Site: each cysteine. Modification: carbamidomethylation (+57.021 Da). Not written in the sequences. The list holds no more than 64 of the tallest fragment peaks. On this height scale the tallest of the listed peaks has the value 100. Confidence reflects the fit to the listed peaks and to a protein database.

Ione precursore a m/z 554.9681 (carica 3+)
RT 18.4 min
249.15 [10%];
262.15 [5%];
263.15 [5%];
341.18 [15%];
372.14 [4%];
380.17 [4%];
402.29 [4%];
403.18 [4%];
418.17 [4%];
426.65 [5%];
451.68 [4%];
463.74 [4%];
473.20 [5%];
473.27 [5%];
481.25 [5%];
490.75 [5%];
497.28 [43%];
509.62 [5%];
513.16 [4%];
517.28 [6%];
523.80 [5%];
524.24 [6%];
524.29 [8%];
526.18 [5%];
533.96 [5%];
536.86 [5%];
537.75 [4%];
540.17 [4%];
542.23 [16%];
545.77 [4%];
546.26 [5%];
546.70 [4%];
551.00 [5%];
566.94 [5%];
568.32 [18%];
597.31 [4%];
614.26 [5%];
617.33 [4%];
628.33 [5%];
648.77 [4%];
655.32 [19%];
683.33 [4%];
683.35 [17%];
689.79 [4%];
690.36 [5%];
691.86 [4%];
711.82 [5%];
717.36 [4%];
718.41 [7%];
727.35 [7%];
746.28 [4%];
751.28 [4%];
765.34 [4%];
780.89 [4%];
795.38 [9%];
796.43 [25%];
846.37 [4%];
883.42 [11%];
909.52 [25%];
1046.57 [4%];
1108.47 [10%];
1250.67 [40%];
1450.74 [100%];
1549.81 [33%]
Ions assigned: y4 (497.28), y4++ (249.15), y5 (568.32), y6 (683.35), y7 (796.43), y8 (909.52), y9 (1046.57), y9++ (523.80), y10++ (597.31), y11 (1250.67), y12++ (690.36), y13 (1450.74), y14 (1549.81), y14+++ (517.28), b6 (617.33), y13-NH3++ (717.36)
Hits:
- IVAEGFHLLDAPPQR, probability 99%
Mods: none
Chemical formula: C76H119N21O21
Calculated monoisotopic mass: 1661.8889 Da
Share of listed intensity explained: 55%
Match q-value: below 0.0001
Protein: Transketolase central region (Amuc_0886, B2UQI4)
Species: Akkermansia muciniphila

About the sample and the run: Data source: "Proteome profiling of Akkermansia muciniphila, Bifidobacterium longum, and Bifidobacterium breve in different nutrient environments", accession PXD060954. The sample analysed here came from Akkermansia muciniphila ATCC BAA-835. Experimental condition: strain: ATCC BAA-835; treatment: monoculture; medium: BHI base medium; material: cell pellet; time: 24 h. For digestion, trypsin was used. Instrument: timsTOF Pro.